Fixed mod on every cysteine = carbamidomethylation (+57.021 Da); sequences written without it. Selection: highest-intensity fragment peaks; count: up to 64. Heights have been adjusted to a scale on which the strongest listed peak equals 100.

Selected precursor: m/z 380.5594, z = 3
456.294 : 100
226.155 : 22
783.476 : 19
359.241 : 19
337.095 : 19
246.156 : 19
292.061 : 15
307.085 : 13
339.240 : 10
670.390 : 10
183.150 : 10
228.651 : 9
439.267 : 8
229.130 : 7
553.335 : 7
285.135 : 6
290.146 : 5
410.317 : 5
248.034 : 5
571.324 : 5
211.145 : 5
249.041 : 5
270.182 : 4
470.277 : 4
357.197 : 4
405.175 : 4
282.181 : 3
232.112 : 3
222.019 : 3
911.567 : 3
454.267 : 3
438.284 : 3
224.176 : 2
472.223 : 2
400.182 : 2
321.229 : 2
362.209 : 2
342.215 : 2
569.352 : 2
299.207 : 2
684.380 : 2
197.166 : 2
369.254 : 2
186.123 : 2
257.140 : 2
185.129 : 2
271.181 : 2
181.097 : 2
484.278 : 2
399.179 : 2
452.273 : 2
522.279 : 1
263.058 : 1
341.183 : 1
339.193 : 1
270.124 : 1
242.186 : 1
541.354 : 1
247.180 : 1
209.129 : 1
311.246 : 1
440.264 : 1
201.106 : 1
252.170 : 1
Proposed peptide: MPKIVDPLAR (prob. 99%)
Formula: C51H90N14O13S | Precursor mass error: +2.7 ppm | Backbone bonds with an ion: 7 of 9 | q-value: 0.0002 | Protein match: Inactive rhomboid protein 2 (RHBDF2, Q6PJF5)
Annotated peaks: {"183.150": "int(PL-CO)", "185.129": "int(LA)", "201.106": "a2", "211.145": "int(PL)", "226.155": "int(PK)", "228.651": "y4 2+", "229.130": "y2-NH3", "242.186": "int(KI)", "246.156": "y2", "282.181": "int(PLA)", "339.240": "int(PKI)", "342.215": "y3-NH3", "357.197": "b3", "359.241": "y3", "438.284": "y4-H2O", "439.267": "y4-NH3", "452.273": "b4-H2O", "456.294": "y4", "470.277": "b4", "541.354": "a5", "553.335": "int(PKIVD)", "569.352": "b5", "571.324": "y5", "670.390": "y6", "684.380": "b6", "783.476": "y7", "911.567": "y8"}

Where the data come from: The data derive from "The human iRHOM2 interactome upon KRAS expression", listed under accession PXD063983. The sample under study is from Homo sapiens. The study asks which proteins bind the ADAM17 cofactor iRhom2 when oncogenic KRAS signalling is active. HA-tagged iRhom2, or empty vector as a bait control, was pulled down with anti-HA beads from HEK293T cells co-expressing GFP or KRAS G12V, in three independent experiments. Sample details: material: cells (anti-HA immunoprecipitate); genotype: HA-iRhom2 wild type; treatment: GFP control; medium: DMEM high glucose with 10% FBS; extract: anti-HA pull-down, on-bead tryptic digest. Cleaved with trypsin. Instrument: Q Exactive; fragmentation: HCD.